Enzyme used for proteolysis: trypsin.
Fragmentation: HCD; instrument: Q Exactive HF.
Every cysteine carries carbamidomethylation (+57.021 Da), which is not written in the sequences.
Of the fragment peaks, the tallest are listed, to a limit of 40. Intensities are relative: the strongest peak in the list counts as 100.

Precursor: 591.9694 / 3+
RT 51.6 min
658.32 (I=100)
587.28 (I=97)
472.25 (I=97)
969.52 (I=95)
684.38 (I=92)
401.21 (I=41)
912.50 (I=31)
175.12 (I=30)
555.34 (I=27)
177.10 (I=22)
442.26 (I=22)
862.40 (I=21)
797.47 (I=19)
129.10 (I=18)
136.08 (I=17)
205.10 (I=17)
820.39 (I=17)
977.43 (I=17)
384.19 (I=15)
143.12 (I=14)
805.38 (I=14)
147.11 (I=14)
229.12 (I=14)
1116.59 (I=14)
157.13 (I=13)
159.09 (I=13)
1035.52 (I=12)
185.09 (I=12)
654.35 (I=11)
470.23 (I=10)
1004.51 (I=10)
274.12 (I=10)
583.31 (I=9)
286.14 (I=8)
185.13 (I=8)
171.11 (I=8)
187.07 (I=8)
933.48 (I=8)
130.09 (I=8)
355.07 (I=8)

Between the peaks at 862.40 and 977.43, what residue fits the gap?
Between the peaks lies a gap of 115.03, matching aspartate (D), for which the residue mass is 115.03.

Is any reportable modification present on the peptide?
No, there is none to report.

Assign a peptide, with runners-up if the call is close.
RWVLELDGFADAPER
How sure: confident
Alternatives: nothing close

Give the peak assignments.
658.32: y6, 587.28: y5, 472.25: y4, 969.52: b8, 684.38: b5, 401.21: y3, 912.50: b7, 175.12: y1, 555.34: b4, 177.10: int(GF-CO), 442.26: b3, 862.40: y8, 797.47: b6, 205.10: int(GF), 977.43: y9, 384.19: y3-NH3, 805.38: y7, 229.12: int(LD), 1116.59: b9, 159.09: imm(W), 286.14: int(LDG), 187.07: int(AD)

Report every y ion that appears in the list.
y1, y3, y4, y5, y6, y7, y8 and y9.

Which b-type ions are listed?
b3, b4, b5, b6, b7, b8 and b9.